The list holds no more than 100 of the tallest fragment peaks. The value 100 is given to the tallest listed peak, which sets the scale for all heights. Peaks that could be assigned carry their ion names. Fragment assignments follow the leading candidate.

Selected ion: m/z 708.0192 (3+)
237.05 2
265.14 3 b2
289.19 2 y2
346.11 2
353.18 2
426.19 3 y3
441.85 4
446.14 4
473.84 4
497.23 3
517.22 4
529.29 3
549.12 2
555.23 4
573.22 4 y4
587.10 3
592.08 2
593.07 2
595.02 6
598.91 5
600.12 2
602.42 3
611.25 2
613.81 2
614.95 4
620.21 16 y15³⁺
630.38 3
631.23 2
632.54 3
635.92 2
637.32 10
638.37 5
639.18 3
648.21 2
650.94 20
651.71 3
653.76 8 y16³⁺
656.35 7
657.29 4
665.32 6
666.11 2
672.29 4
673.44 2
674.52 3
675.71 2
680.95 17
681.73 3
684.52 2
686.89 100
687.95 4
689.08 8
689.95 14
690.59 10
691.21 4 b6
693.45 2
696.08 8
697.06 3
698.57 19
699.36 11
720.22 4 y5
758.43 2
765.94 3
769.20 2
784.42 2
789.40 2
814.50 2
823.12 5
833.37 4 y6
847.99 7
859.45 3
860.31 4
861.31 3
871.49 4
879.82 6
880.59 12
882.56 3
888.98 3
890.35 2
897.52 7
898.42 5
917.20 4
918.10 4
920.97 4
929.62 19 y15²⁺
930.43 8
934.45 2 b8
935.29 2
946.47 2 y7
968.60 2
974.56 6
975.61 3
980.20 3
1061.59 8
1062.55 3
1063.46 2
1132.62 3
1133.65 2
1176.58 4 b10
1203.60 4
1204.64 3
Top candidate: YTVNNVKDLELLM[Oxidation]M[Oxidation]HNR (high)
Chemical formula: C90H148N26O29S2; Monoisotopic mass: 2121.0347 Da; Precursor error: +0.5 ppm; Backbone bonds with an ion: 10 of 16; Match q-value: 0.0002

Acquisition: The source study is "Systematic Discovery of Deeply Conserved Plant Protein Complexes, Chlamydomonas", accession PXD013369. Sample species: Chlamydomonas reinhardtii. Conditions of this sample: run type: fraction series; strain: UTEX 2337 (cell wall-less); material: whole cells; extract: nuclear extract (CelLytic PN kit); method: size exclusion fractionation (BioSep-SEC-s4000), Orbitrap Fusion; fraction: 14. The enzyme used for digestion was trypsin. Fragments were measured at unit resolution, so match them within 0.5 m/z.